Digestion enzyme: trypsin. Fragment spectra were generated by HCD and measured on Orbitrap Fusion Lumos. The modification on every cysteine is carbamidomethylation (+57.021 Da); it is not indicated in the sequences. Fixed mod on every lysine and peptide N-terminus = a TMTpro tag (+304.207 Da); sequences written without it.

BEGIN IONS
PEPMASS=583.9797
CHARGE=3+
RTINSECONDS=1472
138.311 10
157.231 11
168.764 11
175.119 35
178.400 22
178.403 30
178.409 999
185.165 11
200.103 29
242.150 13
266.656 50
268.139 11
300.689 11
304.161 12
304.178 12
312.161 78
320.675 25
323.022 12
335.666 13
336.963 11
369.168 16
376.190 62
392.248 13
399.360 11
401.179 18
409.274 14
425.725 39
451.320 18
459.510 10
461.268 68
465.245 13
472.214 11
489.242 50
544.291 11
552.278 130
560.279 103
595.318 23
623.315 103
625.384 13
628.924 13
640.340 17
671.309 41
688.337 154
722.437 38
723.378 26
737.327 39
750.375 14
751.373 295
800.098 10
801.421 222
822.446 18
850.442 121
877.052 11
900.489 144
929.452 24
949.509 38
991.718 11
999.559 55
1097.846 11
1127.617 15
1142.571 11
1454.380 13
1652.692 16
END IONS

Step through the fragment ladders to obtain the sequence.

The precursor ion at m/z 583.9797 carries charge 3+, so its neutral mass is 1748.917 Da.

In the y series, reading runs from the C-terminus and begins at water plus a proton (19.018):
y1 175.119: +156.101 = R
y2 304.161: +129.042 = E
y4 489.242: +185.081 = a gap consistent with A + N, or G + Q
y5 560.279: +71.037 = A
y6 688.337: +128.058 = Q
y7 801.421: +113.084 = L/I
y8 900.489: +99.068 = V
y9 999.559: +99.070 = V
y10 1127.617: +128.058 = Q
End of the y ladder to MH+: 622.31 = a gap, not read here

b ions, from the N-terminus, starting at a proton (1.007):
b1 392.248: +391.241 = S with the terminal +304.21
b2 552.278: +160.030 = C(+57.02)
b3 623.315: +71.037 = A
b4 751.373: +128.058 = Q
b5 850.442: +99.069 = V
b6 949.509: +99.067 = V

Partial sequence: SCAQVVLQA{185.081}ER. L = Leu or Ile.

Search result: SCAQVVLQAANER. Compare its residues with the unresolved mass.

185.081 Da is AN, whose residues add up to 185.080.
Its calculated mass is 1748.916 Da, and the precursor gives 1748.917.

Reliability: 99%
Peaks accounted for:
175.119  y1
200.103  internal-AQ
242.150  internal-LQ
304.161  y2
335.666  y6-H2O^2
392.248  b1
401.179  y3-NH3
472.214  y4-NH3
489.242  y4
552.278  b2
560.279  y5
595.318  a3
623.315  b3
671.309  y6-NH3
688.337  y6
723.378  a4
751.373  b4
801.421  y7
822.446  a5
850.442  b5
900.489  y8
949.509  b6
999.559  y9
1127.617  y10